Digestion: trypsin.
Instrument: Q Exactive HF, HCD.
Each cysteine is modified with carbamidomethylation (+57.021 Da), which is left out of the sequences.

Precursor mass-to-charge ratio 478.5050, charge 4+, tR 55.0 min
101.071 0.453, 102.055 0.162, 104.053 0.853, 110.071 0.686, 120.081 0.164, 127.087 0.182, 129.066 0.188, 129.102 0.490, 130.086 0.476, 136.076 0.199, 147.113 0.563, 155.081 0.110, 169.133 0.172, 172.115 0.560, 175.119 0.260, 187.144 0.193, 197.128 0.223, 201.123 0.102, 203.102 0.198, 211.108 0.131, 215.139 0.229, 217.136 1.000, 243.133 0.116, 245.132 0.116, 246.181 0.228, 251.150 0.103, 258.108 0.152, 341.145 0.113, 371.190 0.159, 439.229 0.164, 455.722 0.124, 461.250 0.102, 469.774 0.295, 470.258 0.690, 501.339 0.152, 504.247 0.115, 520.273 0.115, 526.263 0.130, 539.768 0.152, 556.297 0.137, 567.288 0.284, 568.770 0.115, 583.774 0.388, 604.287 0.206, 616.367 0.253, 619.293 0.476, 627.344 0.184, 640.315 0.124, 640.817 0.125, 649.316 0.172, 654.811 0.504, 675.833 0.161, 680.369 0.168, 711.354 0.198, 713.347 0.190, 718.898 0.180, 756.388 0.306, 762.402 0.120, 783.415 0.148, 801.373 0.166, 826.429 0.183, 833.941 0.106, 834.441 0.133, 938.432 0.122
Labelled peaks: y1 147.113, y2 246.181, y5 501.339, y6 616.367, y13++ 718.898, y14++ 783.415, y15++ 833.941, y15+++ 556.297, b2 245.132, y1-H2O 129.102, y1-NH3 130.086, a2 217.136, int. DAA 258.108, int. IDAA 371.190, Imm-E 102.055, Imm-M 104.053, Imm-H 110.071, y15++ 13C 834.441
Suggested sequence: MLTQ[+0.9840]GERVEHIDAALVK (prob. 85%); or something else (prob. 15%)
Molecular formula: C82H139N23O27S | Calculated mass: 1909.9931 Da | Error: -1.2 ppm | Share of listed intensity explained: 38% | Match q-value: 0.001 | Neutral mass: 1909.991 Da | Order not fixed by the main ion series: M1-L2, G5-I11, A13-L15